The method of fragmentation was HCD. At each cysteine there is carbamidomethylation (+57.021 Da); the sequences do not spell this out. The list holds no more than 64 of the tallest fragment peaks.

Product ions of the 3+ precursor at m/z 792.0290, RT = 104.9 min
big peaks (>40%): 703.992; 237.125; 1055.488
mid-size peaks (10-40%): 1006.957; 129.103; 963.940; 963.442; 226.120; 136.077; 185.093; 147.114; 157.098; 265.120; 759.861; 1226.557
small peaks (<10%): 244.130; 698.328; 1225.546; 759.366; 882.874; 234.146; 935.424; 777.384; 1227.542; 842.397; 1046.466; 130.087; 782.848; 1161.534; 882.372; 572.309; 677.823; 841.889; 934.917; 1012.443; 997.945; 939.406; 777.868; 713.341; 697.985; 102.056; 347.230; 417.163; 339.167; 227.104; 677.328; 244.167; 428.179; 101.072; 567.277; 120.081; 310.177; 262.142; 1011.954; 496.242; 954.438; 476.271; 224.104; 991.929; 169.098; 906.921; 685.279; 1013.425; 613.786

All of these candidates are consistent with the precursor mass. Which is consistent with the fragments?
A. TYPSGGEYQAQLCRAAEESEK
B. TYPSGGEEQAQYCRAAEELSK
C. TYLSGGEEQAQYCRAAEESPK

Option B.

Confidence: 99%
Assignments: 147.114: y1 +K; 234.146: y2 +S; 347.230: y3 +L; 476.271: y4 +E; 613.786: y10++; 677.823: y11++ +Q; 713.341: y12++ +A; 777.384: y13++ +Q; 841.889: y14++ +E; 934.917: y16++ +GE; 963.442: y17++ +G; 1006.957: y18++ +S; 1055.488: y19++ +P; 703.992: y19+++; 265.120: b2 +TY; 129.103: y1-H2O; 130.087: y1-NH3; 954.438: y17-H2O++; 997.945: y18-H2O++; 1046.466: y19-H2O++; 237.125: a2; 157.098: int. PS-CO; 185.093: int. PS; 428.179: int. PSGGE; 101.072: imm(Q); 102.056: imm(E); 136.077: imm(Y); 842.397: y14++ isotope; 935.424: y16++ isotope; 963.940: y17++ isotope